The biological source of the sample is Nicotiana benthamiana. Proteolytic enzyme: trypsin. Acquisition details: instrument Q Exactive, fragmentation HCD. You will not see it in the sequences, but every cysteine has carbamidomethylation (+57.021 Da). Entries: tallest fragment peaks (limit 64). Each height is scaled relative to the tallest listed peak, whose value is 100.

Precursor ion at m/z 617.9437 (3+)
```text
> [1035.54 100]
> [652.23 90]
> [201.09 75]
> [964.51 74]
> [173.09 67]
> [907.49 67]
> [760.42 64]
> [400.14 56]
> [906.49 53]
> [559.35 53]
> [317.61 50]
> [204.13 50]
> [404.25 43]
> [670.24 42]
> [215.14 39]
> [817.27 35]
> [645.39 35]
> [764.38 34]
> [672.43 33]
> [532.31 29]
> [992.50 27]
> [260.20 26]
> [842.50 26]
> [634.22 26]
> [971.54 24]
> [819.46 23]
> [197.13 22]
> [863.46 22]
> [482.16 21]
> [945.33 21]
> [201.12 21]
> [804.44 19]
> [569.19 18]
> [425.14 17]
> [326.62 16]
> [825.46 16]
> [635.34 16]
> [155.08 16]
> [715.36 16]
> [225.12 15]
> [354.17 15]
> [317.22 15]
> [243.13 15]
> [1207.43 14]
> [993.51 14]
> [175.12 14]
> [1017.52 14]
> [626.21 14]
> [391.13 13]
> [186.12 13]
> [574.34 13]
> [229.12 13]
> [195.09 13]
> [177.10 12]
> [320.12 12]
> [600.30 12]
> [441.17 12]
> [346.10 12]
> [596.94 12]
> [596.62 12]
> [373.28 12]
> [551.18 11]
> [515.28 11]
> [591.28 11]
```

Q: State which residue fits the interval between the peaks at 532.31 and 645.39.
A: The observed gap, 113.08, agrees with the residue mass of leucine or isoleucine (L/I), 113.08.

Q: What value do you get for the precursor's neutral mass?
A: The m/z less the proton mass (1.00728), all multiplied by 3, is 1850.809 Da.

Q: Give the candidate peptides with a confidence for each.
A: HGDN(deam)GSTM(ox)AGFDIQSIGK (confidence 98%)

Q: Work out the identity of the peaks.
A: 186.12 [y2-H2O+], 195.09 [b2+], 201.12 [int SI], 204.13 [y2+], 229.12 [int DI], 317.22 [y3+], 320.12 [int GFD], 326.62 [b7-H2O++], 400.14 [b8-H2O++], 404.25 [y4+], 425.14 [b4+], 482.16 [b5+], 515.28 [y5-NH3+], 532.31 [y5+], 551.18 [b6-H2O+], 569.19 [b6+], 645.39 [y6+], 652.23 [b7-H2O+], 670.24 [b7+], 760.42 [y7+], 817.27 [b8+], 907.49 [y8+], 945.33 [b10+], 964.51 [y9+], 1035.54 [y10+], 1207.43 [b12+]

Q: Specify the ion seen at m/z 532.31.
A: Assignment for m/z 532.31: y5+, i.e. the last 5 residues (QSIGK), charge 1+.

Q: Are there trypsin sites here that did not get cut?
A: It has none.

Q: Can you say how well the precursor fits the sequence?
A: theoretical_mz=617.9441; error=-0.7 ppm.

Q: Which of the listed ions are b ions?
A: b2, b4, b5, b6, b7, b8, b10 and b12.